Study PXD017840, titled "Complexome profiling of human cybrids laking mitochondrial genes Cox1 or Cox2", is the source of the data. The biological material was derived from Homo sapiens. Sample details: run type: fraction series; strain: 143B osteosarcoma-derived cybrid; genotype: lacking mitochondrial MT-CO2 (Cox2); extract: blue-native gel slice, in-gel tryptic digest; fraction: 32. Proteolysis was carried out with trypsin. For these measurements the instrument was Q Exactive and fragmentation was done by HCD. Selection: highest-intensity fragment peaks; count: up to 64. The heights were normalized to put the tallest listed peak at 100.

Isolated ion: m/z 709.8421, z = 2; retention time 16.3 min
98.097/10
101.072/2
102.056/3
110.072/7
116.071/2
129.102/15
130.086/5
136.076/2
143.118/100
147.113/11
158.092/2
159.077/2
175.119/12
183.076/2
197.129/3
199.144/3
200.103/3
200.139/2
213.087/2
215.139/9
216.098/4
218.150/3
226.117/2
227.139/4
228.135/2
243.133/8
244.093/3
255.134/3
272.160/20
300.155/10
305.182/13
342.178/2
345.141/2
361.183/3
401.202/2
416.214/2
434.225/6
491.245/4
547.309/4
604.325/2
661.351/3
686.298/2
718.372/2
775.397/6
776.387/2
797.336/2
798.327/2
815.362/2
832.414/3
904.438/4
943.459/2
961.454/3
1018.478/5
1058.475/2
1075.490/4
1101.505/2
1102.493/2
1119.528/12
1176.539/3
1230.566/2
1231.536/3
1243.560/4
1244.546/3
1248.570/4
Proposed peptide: [Carbamidomethyl]-IETNENNLESAK
ID confidence: 80%
Runners-up: another sequence or form - 20%
Observed mass: 1417.670 Da
What each peak is:
98.097/10 (n/a)
101.072/2 (n/a)
102.056/3 (imm. E)
110.072/7 (n/a)
116.071/2 (n/a)
129.102/15 (y1-H2O)
130.086/5 (y1-NH3)
136.076/2 (n/a)
143.118/100 (a1)
147.113/11 (y1)
158.092/2 (n/a)
159.077/2 (internal SA)
175.119/12 (n/a)
183.076/2 (n/a)
197.129/3 (n/a)
199.144/3 (n/a)
200.103/3 (n/a)
200.139/2 (y2-H2O)
213.087/2 (n/a)
215.139/9 (internal LE-CO)
216.098/4 (internal TN)
218.150/3 (y2)
226.117/2 (n/a)
227.139/4 (n/a)
228.135/2 (internal NL)
243.133/8 (internal LE)
244.093/3 (internal NE)
255.134/3 (n/a)
272.160/20 (a2)
300.155/10 (b2)
305.182/13 (y3)
342.178/2 (internal NNL)
345.141/2 (internal ETN)
361.183/3 (n/a)
401.202/2 (b3)
416.214/2 (y4-H2O)
434.225/6 (y4)
491.245/4 (n/a)
547.309/4 (y5)
604.325/2 (n/a)
661.351/3 (y6)
686.298/2 (n/a)
718.372/2 (n/a)
775.397/6 (y7)
776.387/2 (n/a)
797.336/2 (n/a)
798.327/2 (n/a)
815.362/2 (n/a)
832.414/3 (n/a)
904.438/4 (y8)
943.459/2 (n/a)
961.454/3 (n/a)
1018.478/5 (y9)
1058.475/2 (n/a)
1075.490/4 (n/a)
1101.505/2 (n/a)
1102.493/2 (y10-NH3)
1119.528/12 (y10)
1176.539/3 (n/a)
1230.566/2 (y11-H2O)
1231.536/3 (y11-NH3)
1243.560/4 (n/a)
1244.546/3 (n/a)
1248.570/4 (y11)